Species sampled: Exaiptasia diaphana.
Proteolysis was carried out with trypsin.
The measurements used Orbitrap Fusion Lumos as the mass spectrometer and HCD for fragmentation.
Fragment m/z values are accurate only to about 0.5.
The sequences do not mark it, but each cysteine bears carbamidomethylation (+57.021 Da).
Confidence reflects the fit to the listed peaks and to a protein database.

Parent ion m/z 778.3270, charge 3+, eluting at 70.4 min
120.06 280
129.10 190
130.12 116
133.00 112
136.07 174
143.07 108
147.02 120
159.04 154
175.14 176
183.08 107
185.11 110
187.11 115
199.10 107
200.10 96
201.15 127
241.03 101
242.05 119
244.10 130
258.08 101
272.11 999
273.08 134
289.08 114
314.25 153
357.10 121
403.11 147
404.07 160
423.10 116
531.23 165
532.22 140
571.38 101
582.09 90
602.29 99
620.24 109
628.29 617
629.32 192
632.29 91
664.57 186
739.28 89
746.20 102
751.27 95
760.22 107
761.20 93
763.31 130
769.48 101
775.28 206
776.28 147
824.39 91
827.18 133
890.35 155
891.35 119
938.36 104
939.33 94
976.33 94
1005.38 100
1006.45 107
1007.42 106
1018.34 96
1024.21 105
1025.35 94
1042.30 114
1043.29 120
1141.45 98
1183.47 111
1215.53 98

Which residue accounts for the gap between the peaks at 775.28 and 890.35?
Subtraction gives 115.07, which matches the residue mass of aspartate (D) (115.03).

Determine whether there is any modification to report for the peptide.
No.

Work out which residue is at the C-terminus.
R = arginine.

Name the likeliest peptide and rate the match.
1. QYQEACFDICQDFPSGDPR: 0.99

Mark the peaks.
y2 272.11
y6 628.29
imm(F) 120.06
y7 775.28
y6+i 629.32
y1 175.14
imm(Y) 136.07
y5 531.23
y8 890.35
b3-NH3 403.11
b8 1042.30
b5 620.24
y9 1018.34